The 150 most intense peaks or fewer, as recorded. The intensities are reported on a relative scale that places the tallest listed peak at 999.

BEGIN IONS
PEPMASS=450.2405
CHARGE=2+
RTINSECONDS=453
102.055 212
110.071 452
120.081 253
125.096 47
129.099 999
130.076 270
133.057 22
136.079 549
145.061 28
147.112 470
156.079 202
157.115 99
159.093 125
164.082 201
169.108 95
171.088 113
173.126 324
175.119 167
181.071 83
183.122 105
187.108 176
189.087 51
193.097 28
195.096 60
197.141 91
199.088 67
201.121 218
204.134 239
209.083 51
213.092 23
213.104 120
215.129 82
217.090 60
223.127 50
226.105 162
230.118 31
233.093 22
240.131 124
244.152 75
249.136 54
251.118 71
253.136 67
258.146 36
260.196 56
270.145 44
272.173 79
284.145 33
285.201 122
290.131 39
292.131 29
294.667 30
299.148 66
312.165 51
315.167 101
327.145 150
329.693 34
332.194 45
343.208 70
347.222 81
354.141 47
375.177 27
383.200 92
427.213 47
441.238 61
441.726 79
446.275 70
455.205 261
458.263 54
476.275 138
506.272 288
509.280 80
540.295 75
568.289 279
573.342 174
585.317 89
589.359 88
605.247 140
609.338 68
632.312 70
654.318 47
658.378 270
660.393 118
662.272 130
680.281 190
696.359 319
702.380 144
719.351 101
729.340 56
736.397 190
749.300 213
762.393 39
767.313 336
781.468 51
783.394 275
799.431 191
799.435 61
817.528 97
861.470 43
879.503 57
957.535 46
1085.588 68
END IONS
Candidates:
1) (+26.02)-HYGALQGK: probable, 85%
2) another sequence or form: outside chance, 15%
Modified residues: an acetaldehyde adduct on the N-terminus | Calculated monoisotopic mass: 898.4661 Da | Mass error: +0.4 ppm | Matched intensity: 23% | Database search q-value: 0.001 | Neutral mass: 898.466 Da | Order not shown by the fragments: G3-A4
Fragment assignments:
ion	m/z
y1	147.112
y2	204.134
y3	332.194
y6	573.342
y7	736.397
b1	164.082
b2	327.145
b4	455.205
b5	568.289
y2-NH3	187.108
y3-NH3	315.167
a2	299.148
a5	540.295
parent-H2O^2	441.238
parent-NH3^2	441.726
internal-YGA	292.131
imm H	110.071

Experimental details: Proteins were subjected to digestion with trypsin.